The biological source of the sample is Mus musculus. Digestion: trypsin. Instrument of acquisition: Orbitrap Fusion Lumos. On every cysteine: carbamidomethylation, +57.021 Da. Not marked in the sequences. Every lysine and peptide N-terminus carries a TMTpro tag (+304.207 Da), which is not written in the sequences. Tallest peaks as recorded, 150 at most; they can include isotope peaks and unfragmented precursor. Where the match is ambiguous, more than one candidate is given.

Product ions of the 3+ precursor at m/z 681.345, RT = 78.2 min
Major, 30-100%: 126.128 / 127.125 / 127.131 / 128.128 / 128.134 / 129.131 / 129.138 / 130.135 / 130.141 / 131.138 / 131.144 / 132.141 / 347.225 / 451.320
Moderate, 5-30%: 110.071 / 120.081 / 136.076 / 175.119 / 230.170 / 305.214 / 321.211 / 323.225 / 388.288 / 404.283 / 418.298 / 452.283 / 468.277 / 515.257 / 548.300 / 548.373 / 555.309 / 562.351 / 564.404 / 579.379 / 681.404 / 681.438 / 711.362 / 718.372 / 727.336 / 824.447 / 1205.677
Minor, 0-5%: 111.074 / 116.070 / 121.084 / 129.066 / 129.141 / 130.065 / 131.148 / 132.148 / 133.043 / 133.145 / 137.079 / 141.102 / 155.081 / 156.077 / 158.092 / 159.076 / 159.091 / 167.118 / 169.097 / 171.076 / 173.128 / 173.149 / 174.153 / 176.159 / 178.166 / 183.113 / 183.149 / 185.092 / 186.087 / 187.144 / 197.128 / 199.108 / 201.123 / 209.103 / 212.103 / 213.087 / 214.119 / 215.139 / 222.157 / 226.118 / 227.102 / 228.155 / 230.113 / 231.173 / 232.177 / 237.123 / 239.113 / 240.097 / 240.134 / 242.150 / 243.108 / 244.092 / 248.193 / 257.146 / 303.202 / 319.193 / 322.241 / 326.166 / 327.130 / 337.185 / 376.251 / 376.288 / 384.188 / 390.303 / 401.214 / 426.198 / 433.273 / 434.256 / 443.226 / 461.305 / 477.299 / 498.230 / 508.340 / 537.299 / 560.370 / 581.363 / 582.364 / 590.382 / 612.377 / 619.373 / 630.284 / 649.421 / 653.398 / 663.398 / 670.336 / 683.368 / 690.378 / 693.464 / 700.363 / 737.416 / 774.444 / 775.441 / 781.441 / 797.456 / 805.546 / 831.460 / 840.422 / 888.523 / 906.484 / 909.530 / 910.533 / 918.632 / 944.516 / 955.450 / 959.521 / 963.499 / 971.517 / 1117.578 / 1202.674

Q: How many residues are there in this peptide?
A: Length: 14 residues.

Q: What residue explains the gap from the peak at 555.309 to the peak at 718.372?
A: Gap 163.063: tyrosine (Y), residue mass 163.063.

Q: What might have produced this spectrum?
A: YSYLQQDLPDNPER
How sure: 0.99
Also possible: none

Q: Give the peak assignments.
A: {"126.128": "reporter ion", "127.125": "reporter ion", "127.131": "reporter ion", "128.128": "reporter ion", "128.134": "reporter ion", "129.131": "reporter ion", "129.138": "reporter ion", "129.141": "reporter ion", "130.135": "reporter ion", "130.141": "reporter ion", "131.138": "reporter ion", "131.144": "reporter ion", "131.148": "reporter ion", "132.141": "reporter ion", "132.148": "reporter ion", "133.145": "reporter ion", "136.076": "immonium Y", "137.079": "immonium Y isotope", "158.092": "y1-NH3", "175.119": "y1", "305.214": "cleaved tag", "384.188": "y3-NH3", "401.214": "y3", "468.277": "b1", "498.230": "y4-NH3", "515.257": "y4", "537.299": "b2-H2O", "555.309": "b2", "630.284": "y5", "690.378": "a3", "700.363": "b3-H2O", "718.372": "b3", "727.336": "y6", "831.460": "b4", "840.422": "y7", "955.450": "y8", "959.521": "b5"}

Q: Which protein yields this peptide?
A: Zinc finger protein RFP (Trim27, Q62158), residues 340 to 353.

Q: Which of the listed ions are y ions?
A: y1, y3, y4, y5, y6, y7 and y8.